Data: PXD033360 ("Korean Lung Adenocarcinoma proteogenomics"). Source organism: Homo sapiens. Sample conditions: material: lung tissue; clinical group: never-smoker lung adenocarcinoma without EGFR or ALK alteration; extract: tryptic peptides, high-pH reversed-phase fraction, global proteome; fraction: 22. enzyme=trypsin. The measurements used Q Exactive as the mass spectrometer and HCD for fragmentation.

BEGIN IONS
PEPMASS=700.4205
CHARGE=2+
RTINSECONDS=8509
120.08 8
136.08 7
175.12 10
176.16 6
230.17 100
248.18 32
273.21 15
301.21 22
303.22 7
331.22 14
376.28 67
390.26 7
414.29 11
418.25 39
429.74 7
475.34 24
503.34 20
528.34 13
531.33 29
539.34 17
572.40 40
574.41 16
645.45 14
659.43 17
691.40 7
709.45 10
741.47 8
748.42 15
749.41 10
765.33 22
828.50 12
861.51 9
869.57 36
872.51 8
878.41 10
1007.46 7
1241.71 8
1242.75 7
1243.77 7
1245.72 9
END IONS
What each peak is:
136.08 → Y immonium
230.17 → tag ion
273.21 → a(1)
301.21 → b(1)
376.28 → y(1)
414.29 → b(2)
528.34 → b(3)
539.34 → y(2)
691.40 → b(4)
709.45 → y(4)
748.42 → b(5)
861.51 → b(6)
872.51 → y(5)
Sequence: [TMT6plex]-ALNYGIYK[TMT6plex]
Confidence: 99%
Modified residues: a TMT 6/10/11-plex tag on the N-terminus and a TMT 6/10/11-plex tag on K8; Elemental formula: C61[13C]8H108N12[15N]2O16; Theoretical neutral mass: 1398.8277 Da; Explained intensity: 41%; Backbone bonds with an ion: 7 of 7; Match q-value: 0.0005; Cleavage: one end was not made by the enzyme